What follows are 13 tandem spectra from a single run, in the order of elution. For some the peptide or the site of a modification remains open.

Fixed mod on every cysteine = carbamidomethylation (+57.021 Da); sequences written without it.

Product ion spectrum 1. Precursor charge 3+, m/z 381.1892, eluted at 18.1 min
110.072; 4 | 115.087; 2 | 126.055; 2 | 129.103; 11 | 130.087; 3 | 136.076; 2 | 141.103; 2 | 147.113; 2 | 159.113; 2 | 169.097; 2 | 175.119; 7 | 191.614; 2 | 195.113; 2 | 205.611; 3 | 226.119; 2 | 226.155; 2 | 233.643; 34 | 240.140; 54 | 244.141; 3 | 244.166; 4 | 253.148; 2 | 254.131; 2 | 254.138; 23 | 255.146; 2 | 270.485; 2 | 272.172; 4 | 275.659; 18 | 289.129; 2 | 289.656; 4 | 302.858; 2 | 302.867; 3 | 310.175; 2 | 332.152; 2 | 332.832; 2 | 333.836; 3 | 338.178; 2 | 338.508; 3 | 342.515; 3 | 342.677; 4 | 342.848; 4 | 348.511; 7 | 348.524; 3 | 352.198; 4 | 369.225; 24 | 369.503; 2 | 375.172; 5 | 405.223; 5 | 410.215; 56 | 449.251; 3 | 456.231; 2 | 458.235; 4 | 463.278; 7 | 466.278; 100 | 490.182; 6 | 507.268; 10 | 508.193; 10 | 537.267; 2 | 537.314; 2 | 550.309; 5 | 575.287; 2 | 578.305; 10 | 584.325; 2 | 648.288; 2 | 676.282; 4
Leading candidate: RSPS[+79.9663]PAPPPR (60%); alternatively RS[+79.9663]PSPAPPPR (40%)
The site of the modification is ambiguous.
Fragment ions (best match):
m/z 141.10: int. PA-CO
m/z 169.10: int. PA
m/z 175.12: y1
m/z 195.11: int. PP
m/z 205.61: b4-H3PO4^2
m/z 233.64: y4^2
m/z 244.14: b2
m/z 254.14: b5-H3PO4^2
m/z 255.15: y2-NH3
m/z 272.17: y2
m/z 289.66: b6-H3PO4^2
m/z 352.20: y3-NH3
m/z 369.23: y3
m/z 410.22: b4-H3PO4
m/z 449.25: y4-NH3
m/z 466.28: y4
m/z 490.18: b4-H2O
m/z 507.27: b5-H3PO4
m/z 508.19: b4
m/z 537.31: y5
m/z 578.31: b6-H3PO4
m/z 648.29: a6
m/z 676.28: b6

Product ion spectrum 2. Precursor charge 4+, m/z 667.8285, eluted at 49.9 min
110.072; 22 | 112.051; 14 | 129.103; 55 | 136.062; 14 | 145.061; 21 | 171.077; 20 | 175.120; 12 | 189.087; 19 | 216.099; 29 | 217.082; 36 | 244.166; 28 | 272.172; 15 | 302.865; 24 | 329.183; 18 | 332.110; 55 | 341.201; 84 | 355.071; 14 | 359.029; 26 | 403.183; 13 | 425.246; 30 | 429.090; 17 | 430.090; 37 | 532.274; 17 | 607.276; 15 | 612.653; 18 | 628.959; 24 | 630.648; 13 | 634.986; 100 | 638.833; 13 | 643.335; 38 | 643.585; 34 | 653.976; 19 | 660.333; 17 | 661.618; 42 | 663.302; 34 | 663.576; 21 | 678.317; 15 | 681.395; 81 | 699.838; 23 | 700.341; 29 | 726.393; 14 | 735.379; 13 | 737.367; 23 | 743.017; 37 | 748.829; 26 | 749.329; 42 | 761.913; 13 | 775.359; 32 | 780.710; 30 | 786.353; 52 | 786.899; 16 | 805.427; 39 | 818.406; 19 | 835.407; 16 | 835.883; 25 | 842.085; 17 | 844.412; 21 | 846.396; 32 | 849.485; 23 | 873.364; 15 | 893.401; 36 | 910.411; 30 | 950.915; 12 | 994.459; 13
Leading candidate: SGAILHSS[+79.9663]PESASHQLHPAPPDKPK (70%); alternatively SGAILHS[+79.9663]SPESASHQLHPAPPDKPK (20%)
The site of the modification is ambiguous.
Fragment ions (best match):
m/z 110.07: imm. H
m/z 129.10: y1-H2O
m/z 145.06: b2
m/z 216.10: b3
m/z 244.17: y2
m/z 329.18: b4
m/z 341.20: y6^2
m/z 425.25: y8^2
m/z 607.28: b17^3
m/z 612.65: y17^3
m/z 643.34: precursor-H3PO4^4
m/z 643.59: precursor-H3PO4^4 M+1
m/z 663.30: b19^3
m/z 663.58: precursor-NH3^4
m/z 681.40: y6
m/z 726.39: y13^2
m/z 735.38: b8-H3PO4
m/z 743.02: y20^3
m/z 761.91: y14^2
m/z 780.71: y21^3
m/z 805.43: y15^2
m/z 818.41: y22^3
m/z 842.09: y23^3
m/z 849.49: y8
m/z 910.41: b17^2
m/z 994.46: b19^2

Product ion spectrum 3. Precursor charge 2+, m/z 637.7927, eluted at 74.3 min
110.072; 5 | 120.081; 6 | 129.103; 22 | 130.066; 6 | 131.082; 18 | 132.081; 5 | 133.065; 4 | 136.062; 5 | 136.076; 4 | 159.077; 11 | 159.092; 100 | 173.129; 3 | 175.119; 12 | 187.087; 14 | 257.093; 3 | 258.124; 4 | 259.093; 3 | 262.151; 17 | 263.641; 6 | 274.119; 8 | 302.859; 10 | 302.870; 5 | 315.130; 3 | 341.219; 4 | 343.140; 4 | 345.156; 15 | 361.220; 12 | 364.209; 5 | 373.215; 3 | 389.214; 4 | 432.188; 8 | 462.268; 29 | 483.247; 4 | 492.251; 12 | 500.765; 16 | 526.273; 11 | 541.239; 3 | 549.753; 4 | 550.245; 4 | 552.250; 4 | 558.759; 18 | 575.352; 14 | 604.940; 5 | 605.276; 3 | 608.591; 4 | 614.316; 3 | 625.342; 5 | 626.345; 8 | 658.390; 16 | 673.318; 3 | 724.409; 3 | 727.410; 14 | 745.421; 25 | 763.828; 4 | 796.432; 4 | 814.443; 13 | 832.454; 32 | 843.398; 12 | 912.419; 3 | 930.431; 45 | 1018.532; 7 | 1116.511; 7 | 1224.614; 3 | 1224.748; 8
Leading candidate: SAWSST[+79.9663]LTVSR (95%)
Fragment ions:
m/z 131.08: a2
m/z 159.08: b2
m/z 159.09: imm. W
m/z 175.12: y1
m/z 258.12: int. AW
m/z 262.15: y2
m/z 274.12: int. WS
m/z 345.16: b3
m/z 361.22: y3
m/z 373.22: y7-H3PO4^2
m/z 432.19: b4
m/z 462.27: y4
m/z 549.75: y9-H2O^2
m/z 550.25: y9-NH3^2
m/z 558.76: y9^2
m/z 575.35: y5
m/z 658.39: y6-H3PO4
m/z 745.42: y7-H3PO4
m/z 832.45: y8-H3PO4
m/z 843.40: y7
m/z 912.42: y8-H2O
m/z 930.43: y8
m/z 1018.53: y9-H3PO4
m/z 1116.51: y9

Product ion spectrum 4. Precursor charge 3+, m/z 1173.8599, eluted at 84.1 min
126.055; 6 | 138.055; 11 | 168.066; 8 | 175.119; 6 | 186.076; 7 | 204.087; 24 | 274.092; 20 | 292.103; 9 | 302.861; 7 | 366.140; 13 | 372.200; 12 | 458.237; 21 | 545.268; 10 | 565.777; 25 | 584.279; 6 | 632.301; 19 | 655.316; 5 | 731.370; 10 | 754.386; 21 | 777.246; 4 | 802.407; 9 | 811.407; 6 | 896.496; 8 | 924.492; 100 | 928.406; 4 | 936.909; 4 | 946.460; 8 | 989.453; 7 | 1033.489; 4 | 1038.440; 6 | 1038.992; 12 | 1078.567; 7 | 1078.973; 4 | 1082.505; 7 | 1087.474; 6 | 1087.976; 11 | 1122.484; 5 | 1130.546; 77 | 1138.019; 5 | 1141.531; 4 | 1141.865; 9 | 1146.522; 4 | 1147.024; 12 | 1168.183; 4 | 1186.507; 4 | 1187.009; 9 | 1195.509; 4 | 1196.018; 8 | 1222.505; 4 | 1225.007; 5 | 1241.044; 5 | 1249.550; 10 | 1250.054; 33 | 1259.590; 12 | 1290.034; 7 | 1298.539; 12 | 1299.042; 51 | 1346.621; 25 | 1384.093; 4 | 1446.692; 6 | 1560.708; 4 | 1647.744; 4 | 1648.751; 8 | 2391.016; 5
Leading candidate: SAGRPDAVGLPGPGGS[+79.9663]EDTASDVSEPSGSAVSSPGER (65%); alternatively SAGRPDAVGLPGPGGSEDT[+79.9663]ASDVSEPSGSAVSSPGER (30%)
The site of the modification is ambiguous.
Fragment ions (best match):
m/z 175.12: y1
m/z 372.20: b4
m/z 458.24: y4
m/z 545.27: y5
m/z 565.78: y12^2
m/z 584.28: b6
m/z 632.30: y6
m/z 655.32: b7
m/z 731.37: y7
m/z 754.39: b8
m/z 802.41: y8
m/z 811.41: b9
m/z 896.50: a10
m/z 924.49: b10
m/z 928.41: b20-NH3^2
m/z 936.91: b20^2
m/z 946.46: y10
m/z 1033.49: y11
m/z 1078.57: b12
m/z 1087.47: b23^2
m/z 1087.98: b23^2 M+1
m/z 1122.48: b24-NH3^2
m/z 1130.55: y12
m/z 1146.52: b25-H3PO4^2
m/z 1168.18: precursor-NH3^3
m/z 1186.51: b25-H2O^2
m/z 1187.01: b25-NH3^2
m/z 1195.51: b25^2
m/z 1196.02: b25^2 M+1
m/z 1249.55: y27-H3PO4^2
m/z 1259.59: y13
m/z 1290.03: y27-NH3^2
m/z 1298.54: y27^2
m/z 1346.62: y14
m/z 1560.71: y16
m/z 1647.74: y17

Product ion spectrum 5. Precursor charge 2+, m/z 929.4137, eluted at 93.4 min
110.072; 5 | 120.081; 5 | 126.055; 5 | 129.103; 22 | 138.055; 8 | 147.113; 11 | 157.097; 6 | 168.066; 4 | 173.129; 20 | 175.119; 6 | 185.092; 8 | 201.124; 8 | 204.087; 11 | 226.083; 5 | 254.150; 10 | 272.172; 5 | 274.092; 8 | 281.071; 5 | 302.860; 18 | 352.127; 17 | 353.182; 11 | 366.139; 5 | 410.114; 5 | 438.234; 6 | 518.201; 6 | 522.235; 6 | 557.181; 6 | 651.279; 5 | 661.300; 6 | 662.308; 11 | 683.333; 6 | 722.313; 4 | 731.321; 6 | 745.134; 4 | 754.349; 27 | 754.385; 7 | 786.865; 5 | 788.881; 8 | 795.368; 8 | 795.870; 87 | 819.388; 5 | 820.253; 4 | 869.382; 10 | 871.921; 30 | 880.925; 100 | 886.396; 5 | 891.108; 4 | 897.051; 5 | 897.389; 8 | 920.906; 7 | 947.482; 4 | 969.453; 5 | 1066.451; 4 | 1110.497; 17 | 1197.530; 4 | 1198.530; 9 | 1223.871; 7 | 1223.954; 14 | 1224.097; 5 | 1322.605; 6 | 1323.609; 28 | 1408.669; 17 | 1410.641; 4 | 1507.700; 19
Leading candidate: AVT[+79.9663]PSPEQVFAECSQK (85%); alternatively AVTPS[+79.9663]PEQVFAECSQK (5%)
The site of the modification is ambiguous.
Fragment ions (best match):
m/z 120.08: imm. F
m/z 129.10: y1-H2O
m/z 147.11: y1
m/z 254.15: b3-H3PO4
m/z 352.13: b3
m/z 438.23: b5-H3PO4
m/z 518.20: b5-H2O
m/z 522.24: y4
m/z 651.28: y5
m/z 722.31: y6
m/z 795.37: y14-H3PO4^2
m/z 869.38: y7
m/z 1322.61: y11

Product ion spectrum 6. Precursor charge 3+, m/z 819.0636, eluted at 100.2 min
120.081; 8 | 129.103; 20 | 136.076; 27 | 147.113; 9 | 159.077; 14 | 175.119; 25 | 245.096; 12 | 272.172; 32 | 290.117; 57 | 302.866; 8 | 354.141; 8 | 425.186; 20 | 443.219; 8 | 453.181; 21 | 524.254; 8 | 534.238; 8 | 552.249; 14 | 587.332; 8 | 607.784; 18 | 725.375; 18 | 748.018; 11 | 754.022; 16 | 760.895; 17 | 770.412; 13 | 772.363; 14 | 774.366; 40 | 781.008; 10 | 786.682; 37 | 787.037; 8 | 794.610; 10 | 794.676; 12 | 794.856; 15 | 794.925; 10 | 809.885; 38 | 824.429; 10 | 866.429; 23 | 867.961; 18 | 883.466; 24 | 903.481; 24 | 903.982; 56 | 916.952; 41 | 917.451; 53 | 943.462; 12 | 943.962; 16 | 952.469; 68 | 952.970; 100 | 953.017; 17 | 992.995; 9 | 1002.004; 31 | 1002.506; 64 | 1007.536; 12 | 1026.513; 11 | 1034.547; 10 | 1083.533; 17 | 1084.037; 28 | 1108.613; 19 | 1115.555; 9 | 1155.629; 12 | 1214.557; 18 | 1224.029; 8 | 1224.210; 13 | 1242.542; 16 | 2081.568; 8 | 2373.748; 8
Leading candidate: TGMYVATLAGSQS[+79.9663]PKPLMVHMR (85%); alternatively TGMYVATLAGS[+79.9663]QSPKPLMVHMR (15%)
The site of the modification is ambiguous.
Fragment ions (best match):
m/z 136.08: imm. Y
m/z 159.08: b2
m/z 175.12: y1
m/z 290.12: b3
m/z 425.19: a4
m/z 443.22: y3
m/z 453.18: b4
m/z 524.25: a5
m/z 534.24: b5-H2O
m/z 552.25: b5
m/z 725.38: y13-H3PO4^2
m/z 760.90: y14-H3PO4^2
m/z 774.37: y13^2
m/z 809.89: y14^2
m/z 866.43: y15^2
m/z 867.96: y16-H3PO4^2
m/z 883.47: y7
m/z 903.48: y17-H3PO4^2
m/z 916.95: y16^2
m/z 917.45: y16^2 M+1
m/z 943.46: y17-H2O^2
m/z 943.96: y17-NH3^2
m/z 952.47: y17^2
m/z 952.97: y17^2 M+1
m/z 953.02: y18-H3PO4^2
m/z 993.00: y18-H2O^2
m/z 1002.00: y18^2
m/z 1002.51: y18^2 M+1
m/z 1034.55: y19-H3PO4^2
m/z 1083.53: y19^2
m/z 1084.04: y19^2 M+1
m/z 1108.61: y9

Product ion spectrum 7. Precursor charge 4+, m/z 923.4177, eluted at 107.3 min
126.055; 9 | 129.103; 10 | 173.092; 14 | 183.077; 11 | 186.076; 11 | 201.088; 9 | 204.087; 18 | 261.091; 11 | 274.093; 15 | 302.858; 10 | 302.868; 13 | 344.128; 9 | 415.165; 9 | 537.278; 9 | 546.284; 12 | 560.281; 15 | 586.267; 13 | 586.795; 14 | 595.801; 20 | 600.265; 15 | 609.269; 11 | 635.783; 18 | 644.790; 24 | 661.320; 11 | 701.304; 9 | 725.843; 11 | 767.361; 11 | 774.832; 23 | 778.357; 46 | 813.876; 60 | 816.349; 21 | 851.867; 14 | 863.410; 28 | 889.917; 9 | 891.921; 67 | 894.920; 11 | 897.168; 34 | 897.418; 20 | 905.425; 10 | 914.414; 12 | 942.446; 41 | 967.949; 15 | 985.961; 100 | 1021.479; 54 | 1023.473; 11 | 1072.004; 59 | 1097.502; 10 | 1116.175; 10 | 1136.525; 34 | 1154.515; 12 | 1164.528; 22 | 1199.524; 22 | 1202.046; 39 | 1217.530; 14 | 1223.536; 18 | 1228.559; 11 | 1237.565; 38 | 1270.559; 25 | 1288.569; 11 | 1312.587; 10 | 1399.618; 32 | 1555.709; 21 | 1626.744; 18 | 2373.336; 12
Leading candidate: EAGSGPARQS[+79.9663]PVAMETASTGVAGVSSAMDHTFSTTSK (80%); alternatively EAGS[+79.9663]GPARQSPVAMETASTGVAGVSSAMDHTFSTTSK (5%)
The site of the modification is ambiguous.
Fragment ions (best match):
m/z 129.10: y1-H2O
m/z 173.09: a2
m/z 183.08: b2-H2O
m/z 201.09: b2
m/z 261.09: int. ME
m/z 560.28: b12-H3PO4^2
m/z 595.80: b13-H3PO4^2
m/z 600.27: b12-H2O^2
m/z 609.27: b12^2
m/z 635.78: b13-H2O^2
m/z 644.79: b13^2
m/z 661.32: b14-H3PO4^2
m/z 701.30: b14-H2O^2
m/z 725.84: b15-H3PO4^2
m/z 774.83: b15^2
m/z 778.36: y15^2
m/z 813.88: y16^2
m/z 816.35: b16-H2O^2
m/z 851.87: b17-H2O^2
m/z 863.41: y17^2
m/z 891.92: y18^2
m/z 942.45: y19^2
m/z 985.96: y20^2
m/z 1021.48: y21^2
m/z 1023.47: y9
m/z 1072.00: y22^2
m/z 1116.18: y33^3
m/z 1136.53: y23^2
m/z 1154.52: y10
m/z 1199.52: b12-H2O
m/z 1202.05: y24^2
m/z 1217.53: b12
m/z 1228.56: y25-H2O^2
m/z 1237.57: y25^2
m/z 1270.56: b13-H2O
m/z 1288.57: b13
m/z 1312.59: y12
m/z 1399.62: y13
m/z 1555.71: y15
m/z 1626.74: y16

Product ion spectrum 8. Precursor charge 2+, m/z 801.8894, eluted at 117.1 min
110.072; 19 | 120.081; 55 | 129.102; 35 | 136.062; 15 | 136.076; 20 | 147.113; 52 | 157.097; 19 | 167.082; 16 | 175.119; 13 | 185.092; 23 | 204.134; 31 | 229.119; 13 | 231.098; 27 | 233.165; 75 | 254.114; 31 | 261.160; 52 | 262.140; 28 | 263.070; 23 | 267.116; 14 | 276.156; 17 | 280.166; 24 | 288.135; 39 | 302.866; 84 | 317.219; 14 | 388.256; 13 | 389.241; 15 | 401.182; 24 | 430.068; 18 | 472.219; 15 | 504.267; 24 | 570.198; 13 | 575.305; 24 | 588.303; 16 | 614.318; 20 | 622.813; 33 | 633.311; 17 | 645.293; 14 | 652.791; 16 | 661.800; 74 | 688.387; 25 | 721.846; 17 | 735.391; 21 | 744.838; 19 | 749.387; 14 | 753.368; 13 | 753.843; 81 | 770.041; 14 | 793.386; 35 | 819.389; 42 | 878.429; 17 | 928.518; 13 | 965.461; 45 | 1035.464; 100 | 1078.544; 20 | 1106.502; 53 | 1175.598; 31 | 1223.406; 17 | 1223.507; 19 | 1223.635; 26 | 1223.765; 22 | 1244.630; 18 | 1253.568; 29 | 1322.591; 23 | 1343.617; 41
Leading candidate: LFTES[+79.9663]TGVLALEDK (70%); alternatively LFT[+79.9663]ESTGVLALEDK (10%); alternatively LFTEST[+79.9663]GVLALEDK (5%)
The site of the modification is ambiguous.
Fragment ions (best match):
m/z 120.08: imm. F
m/z 129.10: y1-H2O
m/z 147.11: y1
m/z 233.17: a2
m/z 261.16: b2
m/z 262.14: y2
m/z 504.27: y4
m/z 575.31: y5
m/z 688.39: y6
m/z 1244.63: y12-H3PO4

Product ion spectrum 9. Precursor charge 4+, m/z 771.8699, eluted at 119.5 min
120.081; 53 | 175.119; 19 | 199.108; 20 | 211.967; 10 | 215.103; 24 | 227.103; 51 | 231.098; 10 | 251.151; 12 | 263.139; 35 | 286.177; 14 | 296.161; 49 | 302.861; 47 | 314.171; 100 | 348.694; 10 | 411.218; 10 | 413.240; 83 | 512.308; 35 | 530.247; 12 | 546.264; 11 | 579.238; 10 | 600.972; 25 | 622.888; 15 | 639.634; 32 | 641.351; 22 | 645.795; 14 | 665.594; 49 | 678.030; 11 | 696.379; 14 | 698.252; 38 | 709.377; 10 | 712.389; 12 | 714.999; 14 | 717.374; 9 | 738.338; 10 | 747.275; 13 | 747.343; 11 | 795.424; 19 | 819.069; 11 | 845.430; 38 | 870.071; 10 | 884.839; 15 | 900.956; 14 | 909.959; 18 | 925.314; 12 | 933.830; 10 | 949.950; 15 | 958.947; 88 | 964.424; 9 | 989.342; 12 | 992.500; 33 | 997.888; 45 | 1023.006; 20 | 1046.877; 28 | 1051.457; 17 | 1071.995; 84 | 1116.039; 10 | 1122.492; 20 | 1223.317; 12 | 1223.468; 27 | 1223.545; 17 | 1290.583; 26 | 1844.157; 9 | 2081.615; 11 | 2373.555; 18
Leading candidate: [+42.0106]-ATVVVEATEPEPSGSIANPAASTS[+79.9663]PSLSHR (70%); alternatively [+42.0106]-ATVVVEATEPEPSGSIANPAAST[+79.9663]SPSLSHR (20%); alternatively [+42.0106]-ATVVVEATEPEPSGSIANPAAS[+79.9663]TSPSLSHR (5%)
The site of the modification is ambiguous.
Fragment ions (best match):
m/z 175.12: y1
m/z 199.11: int. EP-CO
m/z 215.10: b2
m/z 227.10: int. EP
m/z 231.10: int. TE
m/z 286.18: a3
m/z 296.16: b3-H2O
m/z 314.17: b3
m/z 348.69: y6^2
m/z 413.24: b4
m/z 512.31: b5
m/z 639.63: y19^3
m/z 641.35: b6
m/z 645.80: y12^2
m/z 696.38: y6
m/z 712.39: b7
m/z 715.00: y21^3
m/z 738.34: y14^2
m/z 795.42: b8-H2O
m/z 909.96: y19-H3PO4^2
m/z 949.95: y19-H2O^2
m/z 958.95: y19^2
m/z 964.42: y8
m/z 1023.01: y21-H3PO4^2
m/z 1051.46: y9
m/z 1072.00: y21^2
m/z 1122.49: y10
m/z 1290.58: y12

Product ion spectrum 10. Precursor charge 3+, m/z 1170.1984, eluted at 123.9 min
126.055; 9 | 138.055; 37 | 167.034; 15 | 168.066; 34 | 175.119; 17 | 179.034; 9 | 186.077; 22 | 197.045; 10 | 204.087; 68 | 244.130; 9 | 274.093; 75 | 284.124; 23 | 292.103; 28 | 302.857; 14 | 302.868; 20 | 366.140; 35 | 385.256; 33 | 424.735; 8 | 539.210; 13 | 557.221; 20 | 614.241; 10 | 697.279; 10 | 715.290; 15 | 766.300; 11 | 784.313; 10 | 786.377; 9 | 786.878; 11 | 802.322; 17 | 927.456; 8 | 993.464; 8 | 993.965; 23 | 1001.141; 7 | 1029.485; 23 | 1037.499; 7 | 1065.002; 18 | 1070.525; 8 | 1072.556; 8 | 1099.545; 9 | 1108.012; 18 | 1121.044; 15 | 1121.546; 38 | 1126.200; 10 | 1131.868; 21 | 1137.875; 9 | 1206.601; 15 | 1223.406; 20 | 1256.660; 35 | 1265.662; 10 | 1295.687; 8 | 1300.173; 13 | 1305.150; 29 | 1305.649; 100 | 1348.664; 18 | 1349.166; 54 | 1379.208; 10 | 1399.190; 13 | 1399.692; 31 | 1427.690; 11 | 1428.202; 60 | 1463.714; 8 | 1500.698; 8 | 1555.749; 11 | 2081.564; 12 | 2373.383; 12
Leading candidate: DS[+79.9663]VDSAGTSPTAVLAAGEEVGAGGGPGGGRPGAGT[+79.9663]PLR (50%); alternatively DSVDS[+79.9663]AGTSPTAVLAAGEEVGAGGGPGGGRPGAGT[+79.9663]PLR (40%)
The site of the modification is ambiguous.
Fragment ions (best match):
m/z 175.12: y1
m/z 284.12: b3-H3PO4
m/z 385.26: y3
m/z 557.22: b6-H3PO4
m/z 614.24: b7-H3PO4
m/z 715.29: b8-H3PO4
m/z 786.38: y18^2
m/z 786.88: y18^2 M+1
m/z 802.32: b9-H3PO4
m/z 993.46: y22^2
m/z 1121.04: y25^2
m/z 1121.55: y25^2 M+1
m/z 1305.15: y29^2
m/z 1348.66: y30^2
m/z 1349.17: y30^2 M+1
m/z 1399.19: y31^2
m/z 1399.69: y31^2 M+1
m/z 1427.69: y32^2

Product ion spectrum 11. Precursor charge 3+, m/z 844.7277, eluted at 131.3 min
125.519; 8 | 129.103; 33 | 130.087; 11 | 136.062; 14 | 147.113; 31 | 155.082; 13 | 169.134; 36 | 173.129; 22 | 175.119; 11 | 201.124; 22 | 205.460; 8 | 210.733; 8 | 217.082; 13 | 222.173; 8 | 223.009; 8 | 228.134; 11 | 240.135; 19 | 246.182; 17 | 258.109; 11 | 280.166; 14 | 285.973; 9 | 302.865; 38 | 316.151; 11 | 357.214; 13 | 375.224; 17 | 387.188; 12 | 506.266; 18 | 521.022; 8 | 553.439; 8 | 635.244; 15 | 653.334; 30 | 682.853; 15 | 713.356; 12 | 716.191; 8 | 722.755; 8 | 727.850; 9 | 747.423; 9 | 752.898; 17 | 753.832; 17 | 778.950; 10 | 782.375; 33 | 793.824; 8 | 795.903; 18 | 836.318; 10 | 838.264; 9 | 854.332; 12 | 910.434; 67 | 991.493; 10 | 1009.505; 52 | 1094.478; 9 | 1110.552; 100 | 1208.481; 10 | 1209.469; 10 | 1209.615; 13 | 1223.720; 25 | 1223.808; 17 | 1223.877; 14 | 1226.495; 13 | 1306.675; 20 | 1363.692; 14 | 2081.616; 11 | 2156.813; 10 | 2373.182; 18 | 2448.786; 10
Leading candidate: QKS[+79.9663]LDSDLSDGPVTVQEFMEVK (95%); alternatively QKSLDS[+79.9663]DLSDGPVTVQEFMEVK (5%)
The site of the modification is ambiguous.
Fragment ions (best match):
m/z 129.10: y1-H2O
m/z 130.09: y1-NH3
m/z 147.11: y1
m/z 155.08: int. GP
m/z 173.13: int. LS-CO
m/z 201.12: int. LS
m/z 228.13: int. VQ
m/z 240.14: b2-NH3
m/z 246.18: y2
m/z 258.11: int. QE
m/z 316.15: int. LDS
m/z 357.21: y3-H2O
m/z 375.22: y3
m/z 506.27: y4
m/z 635.24: b5-NH3
m/z 653.33: y5
m/z 782.38: y6
m/z 836.32: b7-H2O
m/z 854.33: b7
m/z 910.43: y7
m/z 991.49: y8-H2O
m/z 1009.51: y8
m/z 1110.55: y9
m/z 1208.48: b11-H2O
m/z 1209.47: b11-NH3
m/z 1209.62: y10
m/z 1226.50: b11
m/z 1306.68: y11
m/z 1363.69: y12

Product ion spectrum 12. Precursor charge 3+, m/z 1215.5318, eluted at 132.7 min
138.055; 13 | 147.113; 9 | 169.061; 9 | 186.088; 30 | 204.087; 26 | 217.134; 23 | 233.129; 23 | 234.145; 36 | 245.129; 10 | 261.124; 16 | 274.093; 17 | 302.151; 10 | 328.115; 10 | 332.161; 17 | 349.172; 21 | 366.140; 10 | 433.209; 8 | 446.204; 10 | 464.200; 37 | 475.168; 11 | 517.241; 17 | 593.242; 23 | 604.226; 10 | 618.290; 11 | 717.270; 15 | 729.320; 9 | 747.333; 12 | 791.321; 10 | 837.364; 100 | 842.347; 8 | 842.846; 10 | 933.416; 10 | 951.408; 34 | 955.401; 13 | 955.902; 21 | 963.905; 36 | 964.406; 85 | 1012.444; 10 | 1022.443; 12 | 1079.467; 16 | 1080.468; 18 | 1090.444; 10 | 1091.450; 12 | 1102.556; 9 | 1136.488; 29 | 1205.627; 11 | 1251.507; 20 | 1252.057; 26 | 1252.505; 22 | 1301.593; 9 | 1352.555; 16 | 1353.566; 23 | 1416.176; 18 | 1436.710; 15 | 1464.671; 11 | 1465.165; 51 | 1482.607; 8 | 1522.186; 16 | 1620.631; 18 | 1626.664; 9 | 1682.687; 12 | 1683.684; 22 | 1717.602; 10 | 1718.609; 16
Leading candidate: DTEEQNPETVNWEDRPST[+79.9663]PTILGYEVMEER (35%); alternatively DTEEQNPETVNWEDRPS[+79.9663]TPTILGYEVMEER (15%); alternatively DTEEQNPET[+79.9663]VNWEDRPSTPTILGYEVMEER (5%)
The site of the modification is ambiguous.
Fragment ions (best match):
m/z 328.12: b3-H2O
m/z 332.16: y5^2
m/z 433.21: y3
m/z 475.17: b4
m/z 717.27: b6
m/z 1012.44: y8
m/z 1436.71: y12
m/z 1464.67: y24^2

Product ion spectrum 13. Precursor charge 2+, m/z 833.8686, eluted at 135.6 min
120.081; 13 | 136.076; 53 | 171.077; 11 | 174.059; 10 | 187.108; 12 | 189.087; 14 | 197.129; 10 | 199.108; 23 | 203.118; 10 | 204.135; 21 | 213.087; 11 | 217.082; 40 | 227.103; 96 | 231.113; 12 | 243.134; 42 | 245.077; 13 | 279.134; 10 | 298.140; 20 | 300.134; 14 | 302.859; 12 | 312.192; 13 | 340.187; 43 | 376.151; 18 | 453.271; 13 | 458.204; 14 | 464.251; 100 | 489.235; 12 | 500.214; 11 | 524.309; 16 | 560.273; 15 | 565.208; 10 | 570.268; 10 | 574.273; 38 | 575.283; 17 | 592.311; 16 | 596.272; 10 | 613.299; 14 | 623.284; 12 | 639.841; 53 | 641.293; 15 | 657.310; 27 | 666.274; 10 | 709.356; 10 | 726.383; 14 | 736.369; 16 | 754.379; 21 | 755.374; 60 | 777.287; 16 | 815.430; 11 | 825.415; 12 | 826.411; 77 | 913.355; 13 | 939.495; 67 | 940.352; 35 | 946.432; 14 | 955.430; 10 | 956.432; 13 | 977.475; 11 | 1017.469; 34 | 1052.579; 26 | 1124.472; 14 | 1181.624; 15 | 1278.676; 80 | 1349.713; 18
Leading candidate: YGSGYLLAST[+79.9663]PESEL (80%); alternatively YGSGYLLAS[+79.9663]TPESEL (5%)
The site of the modification is ambiguous.
Fragment ions (best match):
m/z 136.08: imm. Y
m/z 243.13: y2-H2O
m/z 574.27: y5
m/z 613.30: a6
m/z 623.28: b6-H2O
m/z 641.29: b6
m/z 657.31: y6-H3PO4
m/z 726.38: a7
m/z 736.37: b7-H2O
m/z 754.38: b7
m/z 825.42: b8
m/z 913.36: y8

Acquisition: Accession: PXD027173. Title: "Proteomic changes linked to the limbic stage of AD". organism=Homo sapiens. Postmortem brain regions affected in the limbic stage of Alzheimer's disease (Braak III-IV) were compared with control brains by global proteomics, acetylation stoichiometry and phosphoproteomics. The regions are total hippocampus, CA1, entorhinal cortex and perirhinal cortex. Only 7 runs are deposited here, all from Alzheimer's disease tissue, mostly phosphoproteome runs. Conditions of this sample: material: brain tissue, entorhinal cortex; clinical group: Alzheimer's disease (Braak stage III-IV); extract: Fe(III)-IMAC phosphopeptide enrichment. The proteins underwent trypsin digestion. Spectra were recorded on Q Exactive HF using HCD fragmentation.